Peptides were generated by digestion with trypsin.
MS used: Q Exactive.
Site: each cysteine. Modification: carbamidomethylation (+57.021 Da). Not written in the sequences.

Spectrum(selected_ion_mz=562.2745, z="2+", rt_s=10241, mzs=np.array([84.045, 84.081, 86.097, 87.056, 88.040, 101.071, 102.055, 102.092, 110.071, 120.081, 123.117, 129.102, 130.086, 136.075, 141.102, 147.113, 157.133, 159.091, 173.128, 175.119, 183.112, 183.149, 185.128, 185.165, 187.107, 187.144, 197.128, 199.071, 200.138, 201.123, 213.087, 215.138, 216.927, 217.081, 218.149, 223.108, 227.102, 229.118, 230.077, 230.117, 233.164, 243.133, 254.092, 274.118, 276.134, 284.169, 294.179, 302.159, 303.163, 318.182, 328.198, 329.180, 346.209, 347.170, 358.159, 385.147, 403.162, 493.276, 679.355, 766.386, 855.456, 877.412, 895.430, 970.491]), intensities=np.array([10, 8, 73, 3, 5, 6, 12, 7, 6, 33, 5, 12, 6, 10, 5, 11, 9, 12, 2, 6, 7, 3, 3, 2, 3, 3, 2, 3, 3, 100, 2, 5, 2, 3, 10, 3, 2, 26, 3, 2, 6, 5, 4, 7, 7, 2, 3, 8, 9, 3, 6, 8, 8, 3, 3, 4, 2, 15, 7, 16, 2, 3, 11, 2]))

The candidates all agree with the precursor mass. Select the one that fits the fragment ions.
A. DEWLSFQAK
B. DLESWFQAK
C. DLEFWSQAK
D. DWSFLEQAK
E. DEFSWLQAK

B, namely DLESWFQAK. Matched b and y ions by option: 4 for A, 9 for B, 7 for C, 3 for D and 3 for E.

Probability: 99%
Peak identities: {"84.05": "immonium E-H2O", "84.08": "immonium K-NH3", "86.10": "immonium L/I", "88.04": "a1", "101.07": "immonium Q", "102.06": "immonium E", "120.08": "immonium F", "129.10": "y1-H2O", "130.09": "y1-NH3", "147.11": "y1", "159.09": "immonium W", "199.07": "internal ES-H2O", "200.14": "y2-H2O", "201.12": "a2", "215.14": "internal LE-CO", "217.08": "internal ES", "218.15": "y2", "229.12": "b2", "243.13": "internal LE", "274.12": "internal SW", "276.13": "internal FQ", "328.20": "y3-H2O", "329.18": "y3-NH3", "346.21": "y3", "347.17": "internal FQA", "358.16": "b3", "385.15": "internal ESW-H2O", "403.16": "internal ESW", "493.28": "y4", "679.36": "y5", "766.39": "y6", "877.41": "y7-H2O", "895.43": "y7"}